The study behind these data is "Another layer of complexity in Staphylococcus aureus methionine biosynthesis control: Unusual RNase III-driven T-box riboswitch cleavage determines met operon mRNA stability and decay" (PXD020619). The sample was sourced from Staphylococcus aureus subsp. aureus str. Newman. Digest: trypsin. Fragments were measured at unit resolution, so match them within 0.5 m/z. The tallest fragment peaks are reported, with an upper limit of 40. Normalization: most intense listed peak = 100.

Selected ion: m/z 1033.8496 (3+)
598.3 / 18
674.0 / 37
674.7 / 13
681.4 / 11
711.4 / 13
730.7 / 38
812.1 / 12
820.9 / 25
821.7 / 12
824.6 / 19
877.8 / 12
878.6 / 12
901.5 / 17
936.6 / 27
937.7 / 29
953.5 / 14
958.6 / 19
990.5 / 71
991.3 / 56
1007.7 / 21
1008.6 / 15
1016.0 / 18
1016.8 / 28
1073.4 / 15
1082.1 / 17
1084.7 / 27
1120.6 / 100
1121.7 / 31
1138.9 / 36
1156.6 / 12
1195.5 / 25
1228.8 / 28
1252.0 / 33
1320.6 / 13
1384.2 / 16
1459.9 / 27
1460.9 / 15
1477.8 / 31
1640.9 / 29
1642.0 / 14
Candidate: LEHQDRIDIPELPEDAGSFLIIHQGEQ
Confidence: 90%
Calculated mass: 3098.5309 Da
Precursor error: -1.3 ppm
Intensity explained: 67%
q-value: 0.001
Precursor neutral mass: 3098.527 Da
Order not shown by the fragments: L1-E2, H3-D8, P10-E11, P13-A16, G17-S18, G25-Q27
Interpreted peaks:
  598.3 y5
  711.4 y6
  824.6 y7
  937.7 y8
  1084.7 y9
  1228.8 y11
  1640.9 y15
  820.9 y15^2
  877.8 y16^2
  953.5 y25^3
  1007.7 b8
  1120.6 b9
  674.0 b11^2
  1459.9 b12
  730.7 b12^2
  936.6 b16^2
  1082.1 b19^2
  1138.9 b20^2
  1195.5 b21^2
  1252.0 b22^2
  1320.6 b23^2
  1384.2 b24^2
  812.1 y15-H2O^2
  1121.7 b9+i
  1460.9 b12+i
  1642.0 y15+i